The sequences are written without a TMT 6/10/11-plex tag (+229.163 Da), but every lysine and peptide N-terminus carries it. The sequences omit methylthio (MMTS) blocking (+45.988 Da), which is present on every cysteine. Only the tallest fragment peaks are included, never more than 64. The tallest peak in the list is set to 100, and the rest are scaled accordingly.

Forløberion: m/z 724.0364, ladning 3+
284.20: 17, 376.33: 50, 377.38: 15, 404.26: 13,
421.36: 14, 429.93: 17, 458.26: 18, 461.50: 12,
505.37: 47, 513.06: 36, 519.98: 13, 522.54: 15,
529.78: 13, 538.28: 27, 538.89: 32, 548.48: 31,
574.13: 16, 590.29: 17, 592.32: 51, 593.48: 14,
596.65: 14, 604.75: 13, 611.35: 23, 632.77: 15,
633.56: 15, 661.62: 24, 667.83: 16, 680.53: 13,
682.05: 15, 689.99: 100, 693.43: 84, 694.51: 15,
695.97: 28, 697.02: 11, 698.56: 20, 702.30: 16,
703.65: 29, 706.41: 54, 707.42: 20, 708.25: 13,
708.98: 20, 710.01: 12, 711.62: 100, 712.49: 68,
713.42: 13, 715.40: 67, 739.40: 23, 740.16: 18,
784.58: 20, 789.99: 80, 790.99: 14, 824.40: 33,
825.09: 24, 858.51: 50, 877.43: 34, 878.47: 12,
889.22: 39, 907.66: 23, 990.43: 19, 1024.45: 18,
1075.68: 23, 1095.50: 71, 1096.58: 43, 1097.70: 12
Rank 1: LGN[Deamidated]NCVFAPADVTSEK
How sure: 50%
Other possibilities: LGNN[Deamidated]CVFAPADVTSEK (prob. 45%)
The fragments leave the site open.
Precursor neutral mass: 2169.087 Da
Fragment matches, taking the likeliest candidate: 376.33 = y(1); 505.37 = y(2); 592.32 = y(3); 693.43 = y(4); 907.66 = y(6); 1075.68 = y(8); 538.28 = y(8)(2+); 574.13 = y(9)(2+); 877.43 = b(6); 1024.45 = b(7); 1095.50 = b(8); 548.48 = b(8)(2+); 689.99 = b(11)(2+); 739.40 = b(12)(2+); 789.99 = b(13)(2+); 611.35 = b(4)-H2O; 824.40 = b(14)-H2O(2+); 889.22 = b(15)-H2O(2+); 377.38 = y(1) iso1; 593.48 = y(3) iso1; 694.51 = y(4) iso1; 878.47 = b(6) iso1; 1096.58 = b(8) iso1

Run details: Sample from Homo sapiens. The enzyme used for digestion was trypsin. Note that the data were acquired on Orbitrap Fusion Lumos with CID fragmentation. MS2 resolution: low (0.5 m/z tolerance).